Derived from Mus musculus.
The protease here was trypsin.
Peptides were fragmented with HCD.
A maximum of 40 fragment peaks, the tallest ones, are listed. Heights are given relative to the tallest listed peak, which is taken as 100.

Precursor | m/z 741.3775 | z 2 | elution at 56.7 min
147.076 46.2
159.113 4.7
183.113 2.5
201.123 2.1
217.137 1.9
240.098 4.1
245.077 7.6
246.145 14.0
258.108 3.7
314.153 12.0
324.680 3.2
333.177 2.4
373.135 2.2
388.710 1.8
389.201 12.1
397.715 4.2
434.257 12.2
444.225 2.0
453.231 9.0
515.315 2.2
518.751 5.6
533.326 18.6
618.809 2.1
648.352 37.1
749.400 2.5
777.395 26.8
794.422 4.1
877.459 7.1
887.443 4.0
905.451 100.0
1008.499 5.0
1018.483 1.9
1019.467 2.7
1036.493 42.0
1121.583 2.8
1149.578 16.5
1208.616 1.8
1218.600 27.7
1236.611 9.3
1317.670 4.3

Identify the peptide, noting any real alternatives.
(+304.21)-EVDEQMLSVQ, 0.99

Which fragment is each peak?
y1+: 147.076
LS-H2O internal: 183.113
LS internal: 201.123
EQ-H2O internal: 240.098
DE internal: 245.077
y2+: 246.145
EQ internal: 258.108
y3+: 333.177
DEQ internal: 373.135
b1+: 434.257
b2-H2O+: 515.315
b2+: 533.326
b3+: 648.352
a4+: 749.400
b4+: 777.395
a5+: 877.459
b5-H2O+: 887.443
b5+: 905.451
a6+: 1008.499
b6-H2O+: 1018.483
b6-NH3+: 1019.467
b6+: 1036.493
a7+: 1121.583
b7+: 1149.578
a8+: 1208.616
b8-H2O+: 1218.600
b8+: 1236.611
b9-H2O+: 1317.670

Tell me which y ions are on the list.
y1, y2 and y3.